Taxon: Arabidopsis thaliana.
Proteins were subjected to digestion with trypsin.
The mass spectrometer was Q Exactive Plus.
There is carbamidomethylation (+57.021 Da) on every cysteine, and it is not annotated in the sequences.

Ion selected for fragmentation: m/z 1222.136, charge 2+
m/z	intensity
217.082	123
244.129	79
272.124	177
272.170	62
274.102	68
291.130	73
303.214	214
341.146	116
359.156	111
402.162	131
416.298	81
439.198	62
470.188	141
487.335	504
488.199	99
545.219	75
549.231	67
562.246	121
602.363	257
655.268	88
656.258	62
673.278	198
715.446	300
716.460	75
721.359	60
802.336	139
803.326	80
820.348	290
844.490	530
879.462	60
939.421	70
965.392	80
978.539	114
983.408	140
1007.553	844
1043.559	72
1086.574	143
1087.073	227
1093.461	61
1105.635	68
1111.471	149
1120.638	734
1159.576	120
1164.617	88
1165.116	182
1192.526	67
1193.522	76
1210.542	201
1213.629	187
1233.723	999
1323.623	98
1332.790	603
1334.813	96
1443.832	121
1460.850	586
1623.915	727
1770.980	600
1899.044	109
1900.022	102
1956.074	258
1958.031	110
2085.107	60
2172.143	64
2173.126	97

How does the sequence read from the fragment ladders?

The precursor at m/z 1222.136 with charge 2+ has a neutral mass of 2442.257 Da.

Reading from the C-terminal end, the y series starts at water plus a proton (19.018):
y2 303.214: +284.196 = a gap (could be K + R, in either order)
y3 416.298: +113.084 = L/I
y4 487.335: +71.037 = A
y5 602.363: +115.028 = D
y6 715.446: +113.083 = L/I
y7 844.490: +129.044 = E
y8 1007.553: +163.063 = Y
y9 1120.638: +113.085 = L/I
y10 1233.723: +113.085 = L/I
y11 1332.790: +99.067 = V
y12 1460.850: +128.060 = Q
y13 1623.915: +163.065 = Y
y14 1770.980: +147.065 = F
y15 1899.044: +128.064 = Q
y16 1956.074: +57.030 = G
y17 2085.107: +129.033 = E
y18 2172.143: +87.036 = S
From the last y ion to the intact peptide (MH+): 271.12 = a gap (could be D + R, in either order)

From a start of one proton (1.007), the b ions read from the N-terminal end:
b 272.124: +271.117 = a gap (could be D + R, in either order)
b 359.156: +87.032 = S
b 488.199: +129.043 = E
b 545.219: +57.020 = G
b 673.278: +128.059 = Q
b 820.348: +147.070 = F
b 983.408: +163.060 = Y
b 1111.471: +128.063 = Q
b 1210.542: +99.071 = V
b 1323.623: +113.081 = L/I

These steps get as far as {271.117}SEGQFYQVLLYELDAL{284.196}, leaving the gaps open. L is written for L/I.

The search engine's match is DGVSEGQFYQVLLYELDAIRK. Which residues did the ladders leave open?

The gap of 271.117 is DGV, calculated 271.117.
The gap of 284.196 is RK, calculated 284.196.
The peptide's calculated mass is 2442.243 Da.

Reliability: 0.90
Annotated peaks: 217.082 int. SE | 244.129 a3 | 272.124 b3 | 274.102 int. SEG | 303.214 y2 | 341.146 b4-H2O | 359.156 b4 | 402.162 int. SEGQ | 416.298 y3 | 439.198 int. QFY | 470.188 b5-H2O | 487.335 y4 | 488.199 b5 | 545.219 b6 | 602.363 y5 | 655.268 b7-H2O | 656.258 b7-NH3 | 673.278 b7 | 715.446 y6 | 802.336 b8-H2O | 803.326 b8-NH3 | 820.348 b8 | 844.490 y7 | 978.539 y16++ | 983.408 b9 | 1007.553 y8 | 1086.574 y18++ | 1087.073 y18++ M+1 | 1093.461 b10-H2O | 1111.471 b10 | 1120.638 y9 | 1164.617 y20++ | 1165.116 y20++ M+1 | 1192.526 b11-H2O | 1193.522 b11-NH3 | 1210.542 b11 | 1233.723 y10 | 1323.623 b12 | 1332.790 y11 | 1443.832 y12-NH3 | 1460.850 y12 | 1623.915 y13 | 1770.980 y14 | 1899.044 y15 | 1956.074 y16 | 2085.107 y17 | 2172.143 y18